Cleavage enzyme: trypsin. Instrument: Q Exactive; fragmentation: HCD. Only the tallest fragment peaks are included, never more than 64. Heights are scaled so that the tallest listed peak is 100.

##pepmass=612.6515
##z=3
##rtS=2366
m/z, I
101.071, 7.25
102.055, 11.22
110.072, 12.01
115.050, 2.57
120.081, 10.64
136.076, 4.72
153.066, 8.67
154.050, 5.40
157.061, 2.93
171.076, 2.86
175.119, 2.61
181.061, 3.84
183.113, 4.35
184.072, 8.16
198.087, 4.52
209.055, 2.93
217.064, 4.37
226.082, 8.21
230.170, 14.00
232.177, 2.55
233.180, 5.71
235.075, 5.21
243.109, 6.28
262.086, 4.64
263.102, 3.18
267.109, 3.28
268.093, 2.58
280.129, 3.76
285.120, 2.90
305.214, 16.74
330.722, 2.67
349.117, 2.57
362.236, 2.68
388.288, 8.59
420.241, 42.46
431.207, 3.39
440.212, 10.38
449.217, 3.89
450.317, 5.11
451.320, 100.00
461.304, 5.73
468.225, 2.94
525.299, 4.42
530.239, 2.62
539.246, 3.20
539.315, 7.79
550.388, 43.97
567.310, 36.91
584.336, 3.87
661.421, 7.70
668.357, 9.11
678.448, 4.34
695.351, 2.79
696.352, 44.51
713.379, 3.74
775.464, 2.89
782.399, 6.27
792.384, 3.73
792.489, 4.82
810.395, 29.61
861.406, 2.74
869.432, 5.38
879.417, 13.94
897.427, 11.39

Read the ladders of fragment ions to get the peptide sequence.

The precursor sits at m/z 612.6515 with charge 3+, so the neutral mass is 1834.933 Da.

y-ion ladder, read starting at the C-terminus, from H2O plus a proton (19.018):
y1 451.320: +432.302 = K(+304.21)
y2 550.388: +99.068 = V
y3 678.448: +128.060 = Q
y4 792.489: +114.041 = N
Remainder from the last y ion to MH+: 1043.45 = an unresolved gap

From the N-terminus, the b series, with one proton (1.007) as its origin:
b1 420.241: +419.234 = D with the terminal +304.21
b2 567.310: +147.069 = F
b3 696.352: +129.042 = E
b4 810.395: +114.043 = N
b5 897.427: +87.032 = S

Between the cleavages of b 897.427 and y 792.489, by the precursor mass: 147.03 = M(+15.99)

The matched sequence, (+304.21)-DFENSM(+15.99)NQVK(+304.21), has a theoretical mass of 1834.938 Da.

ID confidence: firm
Peak labels: 451.320 -> y1 | 550.388 -> y2 | 678.448 -> y3 | 792.489 -> y4 | 420.241 -> b1 | 567.310 -> b2 | 696.352 -> b3 | 810.395 -> b4 | 897.427 -> b5 | 661.421 -> y3-17 | 775.464 -> y4-17 | 792.384 -> b4-18 | 879.417 -> b5-18 | 539.315 -> a2 | 668.357 -> a3 | 782.399 -> a4 | 869.432 -> a5 | 217.064 -> int(SM(+15.99)-18) | 235.075 -> int(SM(+15.99)) | 243.109 -> int(NQ) | 262.086 -> int(M(+15.99)N) | 349.117 -> int(NSM(+15.99)) | 101.071 -> imm Q | 102.055 -> imm E | 120.081 -> imm F | 305.214 -> tag ion